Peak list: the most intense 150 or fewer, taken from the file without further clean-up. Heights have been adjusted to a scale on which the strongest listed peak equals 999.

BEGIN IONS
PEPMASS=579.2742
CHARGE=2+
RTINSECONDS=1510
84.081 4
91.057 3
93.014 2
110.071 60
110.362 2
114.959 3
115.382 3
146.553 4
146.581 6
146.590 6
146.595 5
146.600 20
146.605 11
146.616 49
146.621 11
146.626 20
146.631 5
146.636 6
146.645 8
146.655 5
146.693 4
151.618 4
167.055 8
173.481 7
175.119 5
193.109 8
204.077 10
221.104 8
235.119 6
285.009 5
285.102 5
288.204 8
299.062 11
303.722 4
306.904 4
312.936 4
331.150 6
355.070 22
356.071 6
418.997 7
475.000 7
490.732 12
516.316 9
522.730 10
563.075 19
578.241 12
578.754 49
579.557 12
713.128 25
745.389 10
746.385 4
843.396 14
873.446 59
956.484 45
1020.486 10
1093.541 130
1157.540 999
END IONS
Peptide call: HM(+15.99)QNDVERL, probability 0.90
Mods: oxidation on M2
Calculated monoisotopic mass: 1156.5295 Da
Precursor mass error: +3.7 ppm
Intensity explained: 68%
Bond coverage: 5 of 8
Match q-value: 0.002
From protein: Lysine-specific demethylase PHF2 (PHF2, O75151)
Residues: 581-589
Neutral mass: 1156.534 Da
Stretches of unproven order: N4-D5, V6-E7, R8-L9
Annotation:
110.071 immonium H
221.104 b2-CH4SO
285.102 b2
288.204 y2
516.316 y4
745.389 y6
746.385 y6 iso1
873.446 y7
956.484 y8-CH4SO
1020.486 y8
1157.540 prec

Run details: In terms of species, the sample is from Homo sapiens. Recorded for this sample: run type: fraction series; strain: SK-N-MC expressing HLA-A*02:01; material: cells; health: Ewing sarcoma; treatment: untreated; extract: HLA class I peptides (bb7.2 immunoprecipitation); fraction: 4. Proteolytic digestion was not part of the sample preparation. The data come from Orbitrap Fusion.